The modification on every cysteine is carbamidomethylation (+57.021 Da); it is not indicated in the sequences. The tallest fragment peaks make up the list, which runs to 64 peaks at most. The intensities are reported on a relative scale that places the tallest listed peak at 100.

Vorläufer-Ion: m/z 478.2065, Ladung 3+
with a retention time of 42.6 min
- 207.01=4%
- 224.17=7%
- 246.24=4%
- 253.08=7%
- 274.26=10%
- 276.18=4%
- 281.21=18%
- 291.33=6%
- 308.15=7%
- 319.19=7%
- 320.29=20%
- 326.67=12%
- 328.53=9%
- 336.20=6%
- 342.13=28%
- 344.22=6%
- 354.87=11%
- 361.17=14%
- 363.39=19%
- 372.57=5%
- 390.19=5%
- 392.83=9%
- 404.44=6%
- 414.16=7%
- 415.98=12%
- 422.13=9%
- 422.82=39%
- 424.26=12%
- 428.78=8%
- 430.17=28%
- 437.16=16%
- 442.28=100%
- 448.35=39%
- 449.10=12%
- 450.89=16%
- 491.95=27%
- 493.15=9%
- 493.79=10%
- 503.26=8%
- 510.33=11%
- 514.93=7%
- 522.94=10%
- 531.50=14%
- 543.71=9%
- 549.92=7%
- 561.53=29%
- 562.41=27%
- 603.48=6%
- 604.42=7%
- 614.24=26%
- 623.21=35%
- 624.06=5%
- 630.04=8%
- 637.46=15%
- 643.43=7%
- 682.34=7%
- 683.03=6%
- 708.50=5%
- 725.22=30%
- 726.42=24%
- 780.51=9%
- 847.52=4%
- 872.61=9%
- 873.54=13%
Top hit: [+27.9949]-CFDHHFLEGSR, 85%; alternatively anything else, 15%
Modifications: formylation on the N-terminus
Precursor error: -0.9 ppm
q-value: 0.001
Protein: Coagulation factor XIII B chain (F13B, P05160)
Observed mass: 1431.598 Da
Order taken from the database: G9-S10
Identified fragments: 319.19 y3 +GSR, 448.35 y4 +E, 561.53 y5 +L, 281.21 y5 2+, 708.50 y6 +F, 354.87 y6 2+, 491.95 y8 2+ +HH, 328.53 y8 3+, 623.21 y10 2+ +FD, 336.20 b2 +[+27.9949]-CF, 725.22 b5 +DHH, 363.39 b5 2+, 630.04 b10 2+, 430.17 y4-H2O, 308.15 a2

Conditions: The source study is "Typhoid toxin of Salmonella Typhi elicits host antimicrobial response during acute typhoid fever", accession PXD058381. The sample analysed here came from Homo sapiens. The sample: material: blood plasma, immunodepleted of 14 abundant proteins. Digestion protease: trypsin. The fragmentation method was CID, and the measurements were made on LTQ Orbitrap Elite. MS2 resolution: low (0.5 m/z tolerance).